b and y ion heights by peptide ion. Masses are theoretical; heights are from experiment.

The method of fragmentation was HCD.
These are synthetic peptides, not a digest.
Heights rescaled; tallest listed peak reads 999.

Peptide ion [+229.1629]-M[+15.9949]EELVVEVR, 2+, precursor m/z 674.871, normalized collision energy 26
175.119	240	y1
274.187	999	y2
377.206	60	b1
502.298	30	y4
506.248	30	b2
601.367	40	y5
635.291	50	b3
714.451	90	y6
748.375	60	b4
843.493	90	y7
847.443	140	b5
946.512	120	b6
972.536	110	y8
1075.554	529	b7
1174.623	80	b8

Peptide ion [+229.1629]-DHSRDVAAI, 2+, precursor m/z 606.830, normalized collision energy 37
132.102	118	y1
203.139	118	y2
345.197	749	b1
363.198	184	b4 2+
420.712	999	b5 2+
434.735	26	y8 2+
470.246	276	b6 2+
482.256	105	b2
505.764	513	b7 2+
541.283	618	b8 2+
569.288	39	b3
644.373	39	y6
731.405	105	y7
840.416	39	b5
868.464	723	y8
1010.522	53	b7
1081.559	39	b8

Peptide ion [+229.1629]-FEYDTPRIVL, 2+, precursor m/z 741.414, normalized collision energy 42
132.102	20	y1
231.170	170	y2
377.239	310	b1
407.245	30	y7 2+
500.355	50	y4
506.281	440	b2
569.790	220	b7 2+
597.408	270	y5
626.332	30	b8 2+
669.345	160	b3
675.866	20	b9 2+
698.456	569	y6
784.371	999	b4
813.483	30	y7
885.419	310	b5
976.546	80	y8
982.472	40	b6
1105.589	60	y9

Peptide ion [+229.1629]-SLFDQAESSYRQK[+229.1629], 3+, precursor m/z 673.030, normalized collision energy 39
317.202	589	b1
376.276	859	y1
412.253	70	y4 2+
430.286	559	b2
499.285	220	y6 2+
504.334	420	y2
577.355	320	b3
663.354	270	y9 2+
692.382	999	b4
720.868	80	y10 2+
757.378	70	b11 2+
794.402	80	y11 2+
820.440	340	b5
850.944	60	y12 2+
891.477	150	b6
997.563	120	y6
1020.520	90	b7
1126.605	130	y7
1197.642	110	y8
1325.701	60	y9
1440.728	110	y10